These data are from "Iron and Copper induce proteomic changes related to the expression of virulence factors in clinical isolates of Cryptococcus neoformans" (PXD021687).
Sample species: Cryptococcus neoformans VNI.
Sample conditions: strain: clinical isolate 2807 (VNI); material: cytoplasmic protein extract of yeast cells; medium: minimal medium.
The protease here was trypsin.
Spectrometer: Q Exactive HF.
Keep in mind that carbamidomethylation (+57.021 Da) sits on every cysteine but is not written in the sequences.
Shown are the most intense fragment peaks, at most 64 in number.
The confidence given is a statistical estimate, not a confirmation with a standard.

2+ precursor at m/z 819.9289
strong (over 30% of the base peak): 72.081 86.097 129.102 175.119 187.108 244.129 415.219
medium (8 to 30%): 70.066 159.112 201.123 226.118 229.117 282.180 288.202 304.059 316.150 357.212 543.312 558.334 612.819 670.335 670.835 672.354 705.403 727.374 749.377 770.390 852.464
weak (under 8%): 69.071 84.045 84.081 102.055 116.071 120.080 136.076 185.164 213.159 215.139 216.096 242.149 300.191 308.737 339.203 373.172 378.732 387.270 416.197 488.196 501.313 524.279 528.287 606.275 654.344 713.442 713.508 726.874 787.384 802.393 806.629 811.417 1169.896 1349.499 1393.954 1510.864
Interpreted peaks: [(86.097, "immonium L/I"), (175.119, "y1"), (72.081, "immonium V"), (187.108, "b2"), (244.129, "internal DK"), (415.219, "b4"), (558.334, "y5"), (282.180, "b3-H2O"), (612.819, "y10^2"), (672.354, "b6"), (670.835, "y11^2 iso1"), (705.403, "y6"), (288.202, "y2"), (543.312, "b5"), (670.335, "y11^2"), (316.150, "internal SID"), (159.112, "a2"), (229.117, "internal ID"), (852.464, "y7"), (727.374, "y12^2 iso1"), (357.212, "internal IDK"), (201.123, "internal SI"), (770.390, "y13^2"), (787.384, "b7"), (84.081, "immonium K-NH3"), (185.164, "internal VL-CO"), (726.874, "y12^2"), (120.080, "immonium F"), (501.313, "y4"), (488.196, "internal DKED"), (387.270, "y3"), (373.172, "internal DKE"), (102.055, "immonium E"), (811.417, "prec-NH3^2"), (84.045, "immonium E-H2O"), (654.344, "b6-H2O"), (213.159, "internal VL"), (300.191, "b3")]
Assignment: VSIDKEDFFGNVLR
P(correct): 0.99
PTMs: none | Molecular formula: C74H115N19O23 | Monoisotopic mass: 1637.8413 Da | Share of listed intensity explained: 76% | Bonds covered: 13 of 13 | Source protein: Endothelin-converting enzyme (CNAG_03935, J9VP38) | Order not fixed by the main ion series: none